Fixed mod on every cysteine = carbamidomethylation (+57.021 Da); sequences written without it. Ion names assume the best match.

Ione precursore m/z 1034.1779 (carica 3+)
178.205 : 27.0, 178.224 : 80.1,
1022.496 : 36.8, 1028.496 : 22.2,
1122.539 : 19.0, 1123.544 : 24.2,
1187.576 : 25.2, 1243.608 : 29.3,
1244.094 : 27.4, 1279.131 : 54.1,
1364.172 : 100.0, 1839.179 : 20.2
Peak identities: {"1364.172": "y26²⁺", "1279.131": "y24²⁺", "1022.496": "b17²⁺", "1243.608": "y23²⁺", "1028.496": "parent-NH3³⁺", "1122.539": "y21²⁺"}
Sequence: MK(gg)GLALEAESELERQDEALDGVAAAVDR
Confidence: 0.60
Next best: n/a
Neutral mass: 3099.512 Da

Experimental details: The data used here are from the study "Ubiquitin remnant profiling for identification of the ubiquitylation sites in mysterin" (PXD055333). In terms of species, the sample is from Homo sapiens. Conditions of this sample: strain: HEK293T; material: cells; genotype: mysterin RING finger mutant (H4014N) overexpression; extract: K-ε-GG ubiquitin remnant peptide enrichment. The digesting enzyme was trypsin. Spectra were recorded on Orbitrap Fusion Lumos using HCD fragmentation.